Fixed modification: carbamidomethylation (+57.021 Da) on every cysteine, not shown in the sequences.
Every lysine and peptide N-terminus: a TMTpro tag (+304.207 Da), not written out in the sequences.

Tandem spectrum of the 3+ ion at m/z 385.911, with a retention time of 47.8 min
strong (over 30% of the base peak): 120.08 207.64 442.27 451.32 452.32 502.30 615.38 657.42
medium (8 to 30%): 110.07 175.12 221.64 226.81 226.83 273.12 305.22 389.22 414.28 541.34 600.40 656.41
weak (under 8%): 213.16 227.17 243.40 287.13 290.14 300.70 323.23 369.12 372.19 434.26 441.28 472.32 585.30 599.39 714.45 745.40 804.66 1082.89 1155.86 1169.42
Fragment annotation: y1 +R at 175.12, y2 +D at 290.14, y3 +V at 389.22, y4 +L at 502.30, y5 +L at 615.38, y6 +V at 714.45, b1 +H at 442.27, b1 2+ at 221.64, b2 +V at 541.34, y2-NH3 at 273.12, y3-NH3 at 372.19, a1 at 414.28, internal VL at 213.16, internal LL at 227.17, H immonium at 110.07, whole tag at 305.22
Top candidate: HVLLVDR - 0.99
Modifications: only the fixed ones; Calculated monoisotopic mass: 1154.7096 Da; Intensity explained: 50%; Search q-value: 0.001; Residues the ladder does not order: none

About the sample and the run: The digesting enzyme was trypsin. Instrument used: Orbitrap Fusion Lumos.